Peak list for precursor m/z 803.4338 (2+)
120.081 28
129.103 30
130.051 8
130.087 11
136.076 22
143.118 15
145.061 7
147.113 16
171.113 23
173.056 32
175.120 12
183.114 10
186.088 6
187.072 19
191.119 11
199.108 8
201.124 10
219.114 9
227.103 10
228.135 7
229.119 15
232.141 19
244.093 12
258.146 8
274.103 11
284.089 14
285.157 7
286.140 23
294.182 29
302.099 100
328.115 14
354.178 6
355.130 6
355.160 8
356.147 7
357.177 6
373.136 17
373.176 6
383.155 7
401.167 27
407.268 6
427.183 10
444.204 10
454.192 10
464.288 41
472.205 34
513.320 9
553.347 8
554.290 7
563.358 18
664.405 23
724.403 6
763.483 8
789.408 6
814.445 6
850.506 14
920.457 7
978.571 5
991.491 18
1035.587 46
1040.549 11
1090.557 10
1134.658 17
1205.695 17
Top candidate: DGEVAVGQSVTVGIFK (prob. 99%)
Error: +7.5 ppm | Explained intensity: 71% | Bond coverage: 13 of 15 | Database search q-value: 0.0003 | Neutral mass: 1604.853 Da | Order not shown by the fragments: D1-G2, S9-V10
Ion assignments: b3 (302.099), y10 (1035.587), y4 (464.288), b5 (472.205), b2 (173.056), y1-H2O (129.103), y2 (294.182), imm(F) (120.081), b4 (401.167), y6 (664.405), GEV internal (286.140), VA internal (171.113), GE internal (187.072), y5 (563.358), y11 (1134.658), y12 (1205.695), y1 (147.113), VA-CO internal (143.118), EV internal (229.119), y8 (850.506), b3-H2O (284.089), y1-NH3 (130.087), a3 (274.103), VT-H2O internal (183.114), b5-H2O (454.192), VT internal (201.124), TVG internal (258.146), b4-H2O (383.155), AVG internal (228.135), VGQ internal (285.157), a2 (145.061), GEVA internal (357.177), GQ internal (186.088), y3 (407.268), a4 (373.176), y9 (978.571)

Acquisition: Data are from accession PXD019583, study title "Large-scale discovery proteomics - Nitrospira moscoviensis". This sample is of Nitrospira moscoviensis origin. Peptides were produced with trypsin as the protease. The instrument in this experiment was Q Exactive.